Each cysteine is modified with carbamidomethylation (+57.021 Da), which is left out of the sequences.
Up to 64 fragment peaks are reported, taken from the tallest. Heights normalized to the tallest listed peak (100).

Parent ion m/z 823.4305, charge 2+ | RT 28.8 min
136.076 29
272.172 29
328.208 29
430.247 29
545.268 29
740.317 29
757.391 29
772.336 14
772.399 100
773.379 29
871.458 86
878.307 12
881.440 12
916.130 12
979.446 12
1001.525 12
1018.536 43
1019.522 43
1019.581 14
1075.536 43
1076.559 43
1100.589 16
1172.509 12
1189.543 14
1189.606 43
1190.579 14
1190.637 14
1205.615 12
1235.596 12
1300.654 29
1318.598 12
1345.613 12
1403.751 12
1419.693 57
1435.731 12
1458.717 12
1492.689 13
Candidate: ILTENGFVINDASPR, high
PTMs: none | Mass error: -0.4 ppm | Matched intensity: 54% | Cleavages seen: 9 of 14 | Source protein: polyribonucleotide nucleotidyltransferase (LOC101497377, A0A3Q7Y926) | Location: 359-373 | Observed mass: 1644.846 Da | Stretches of unproven order: T3-E4, I9-N10, A12-S13, P14-R15
Fragment annotation:
136.076 29 unknown
272.172 29 y2+
328.208 29 unknown
430.247 29 y4+
545.268 29 y5+
740.317 29 unknown
757.391 29 b7-H2O+
772.336 14 unknown
772.399 100 y7+
773.379 29 unknown
871.458 86 y8+
878.307 12 unknown
881.440 12 unknown
916.130 12 unknown
979.446 12 unknown
1001.525 12 y9-NH3+
1018.536 43 y9+
1019.522 43 unknown
1019.581 14 unknown
1075.536 43 y10+
1076.559 43 unknown
1100.589 16 unknown
1172.509 12 unknown
1189.543 14 unknown
1189.606 43 y11+
1190.579 14 unknown
1190.637 14 unknown
1205.615 12 unknown
1235.596 12 unknown
1300.654 29 y12-H2O+
1318.598 12 unknown
1345.613 12 unknown
1403.751 12 unknown
1419.693 57 y13+
1435.731 12 unknown
1458.717 12 unknown
1492.689 13 unknown

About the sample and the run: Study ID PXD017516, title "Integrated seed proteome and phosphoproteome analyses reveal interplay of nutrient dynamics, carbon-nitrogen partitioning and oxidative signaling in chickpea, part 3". The origin of the sample is Cicer arietinum. The enzyme used for digestion was trypsin. Data acquired on TripleTOF 6600.